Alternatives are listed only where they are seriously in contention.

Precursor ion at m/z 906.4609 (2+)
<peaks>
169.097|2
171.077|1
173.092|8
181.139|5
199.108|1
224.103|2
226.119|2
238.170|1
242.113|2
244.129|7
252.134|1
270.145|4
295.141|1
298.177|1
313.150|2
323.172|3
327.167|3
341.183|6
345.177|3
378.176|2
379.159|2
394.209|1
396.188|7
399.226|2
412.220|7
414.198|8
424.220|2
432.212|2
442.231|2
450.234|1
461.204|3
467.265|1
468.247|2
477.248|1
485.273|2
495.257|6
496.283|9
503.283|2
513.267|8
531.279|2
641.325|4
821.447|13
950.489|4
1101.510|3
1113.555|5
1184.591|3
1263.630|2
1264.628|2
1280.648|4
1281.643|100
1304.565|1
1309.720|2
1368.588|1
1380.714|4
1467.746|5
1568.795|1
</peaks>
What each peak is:
- y1 +R[Label:13C(6)], 181.139
- y4 +SLD, 496.283
- y7 +PLD, 821.447
- y8 +E, 950.489
- y9 +Y, 1113.555
- y10 +A, 1184.591
- y11 +P, 1281.643
- y11 2+, 641.325
- y12 +V, 1380.714
- y13 +S, 1467.746
- y14 +T, 1568.795
- b2 +TA, 173.092
- b3 +A, 244.129
- b4 +T, 345.177
- b5 +S, 432.212
- b6 +V, 531.279
- y11-H2O, 1263.630
- y11-NH3, 1264.628
- b3-H2O, 226.119
- b4-H2O, 327.167
- b5-H2O, 414.198
- b6-H2O, 513.267
- a6, 503.283
- internal PA, 169.097
- internal PAYE, 461.204
Matches: {"TAATSVPAYEPLDSLDR[Label:13C(6)]": "very high, 99%"}
Calculated monoisotopic mass: 1810.9044 Da; Mass error: +1.5 ppm; Matched intensity: 73%; Source protein: RNA-binding protein 15 (RBM15, Q96T37); Position in protein: 600-616; Species: Homo sapiens; Measured neutral mass: 1810.907 Da

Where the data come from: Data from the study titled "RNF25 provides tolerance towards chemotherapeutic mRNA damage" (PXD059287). Source species: Homo sapiens. Sample details: strain: HAP1; material: cells; dose: 5 µM; time: 4 hours; extract: diGly (ubiquitin remnant) peptide enrichment. The enzyme used for digestion was trypsin. Acquisition details: instrument Q Exactive Plus, fragmentation HCD.